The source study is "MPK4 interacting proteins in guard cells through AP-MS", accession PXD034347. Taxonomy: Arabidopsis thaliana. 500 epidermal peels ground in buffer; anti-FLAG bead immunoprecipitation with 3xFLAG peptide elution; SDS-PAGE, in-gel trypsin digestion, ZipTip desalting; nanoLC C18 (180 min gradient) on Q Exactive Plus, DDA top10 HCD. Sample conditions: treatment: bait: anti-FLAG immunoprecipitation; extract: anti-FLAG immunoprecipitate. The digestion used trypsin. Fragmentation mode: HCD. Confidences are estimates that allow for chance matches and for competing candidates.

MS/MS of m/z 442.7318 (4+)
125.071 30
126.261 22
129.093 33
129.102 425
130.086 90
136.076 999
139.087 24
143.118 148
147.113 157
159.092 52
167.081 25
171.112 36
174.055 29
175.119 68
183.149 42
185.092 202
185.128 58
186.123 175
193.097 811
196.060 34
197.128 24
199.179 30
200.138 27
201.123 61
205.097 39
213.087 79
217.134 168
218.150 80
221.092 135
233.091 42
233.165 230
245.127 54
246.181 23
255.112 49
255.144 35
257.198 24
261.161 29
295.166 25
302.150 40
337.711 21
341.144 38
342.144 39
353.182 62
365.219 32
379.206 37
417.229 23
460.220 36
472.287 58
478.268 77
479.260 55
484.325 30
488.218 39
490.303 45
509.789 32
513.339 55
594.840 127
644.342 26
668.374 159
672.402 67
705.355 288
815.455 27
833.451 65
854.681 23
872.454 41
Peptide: GYDPFGLGKKPENFAK, probability 99%
Modifications: none
Elemental formula: C83H122N20O23
Precursor error: -0.6 ppm
Intensity explained: 76%
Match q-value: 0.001
Measured neutral mass: 1766.898 Da
Explained peaks:
125.071 30 ?
126.261 22 ?
129.093 33 ?
129.102 425 y1-H2O
130.086 90 y1-NH3
136.076 999 immonium Y
139.087 24 ?
143.118 148 internal GL-CO
147.113 157 y1
159.092 52 ?
167.081 25 ?
171.112 36 internal GL
174.055 29 ?
175.119 68 ?
183.149 42 ?
185.092 202 internal DP-CO
185.128 58 ?
186.123 175 internal GK
193.097 811 a2
196.060 34 ?
197.128 24 ?
199.179 30 ?
200.138 27 y2-H2O
201.123 61 y2-NH3
205.097 39 internal FG
213.087 79 internal DP
217.134 168 internal PF-CO
218.150 80 y2
221.092 135 b2
233.091 42 ?
233.165 230 ?
245.127 54 internal PF
246.181 23 ?
255.112 49 ?
255.144 35 ?
257.198 24 internal KK
261.161 29 ?
295.166 25 ?
302.150 40 internal PFG
337.711 21 ?
341.144 38 internal PEN
342.144 39 ?
353.182 62 y6(2+)
365.219 32 y3
379.206 37 ?
417.229 23 y7(2+)
460.220 36 ?
472.287 58 ?
478.268 77 y13(3+)
479.260 55 y4
484.325 30 ?
488.218 39 ?
490.303 45 ?
509.789 32 y9(2+)
513.339 55 ?
594.840 127 y11(2+)
644.342 26 ?
668.374 159 y12(2+)
672.402 67 ?
705.355 288 y6
815.455 27 ?
833.451 65 y7
854.681 23 ?
872.454 41 ?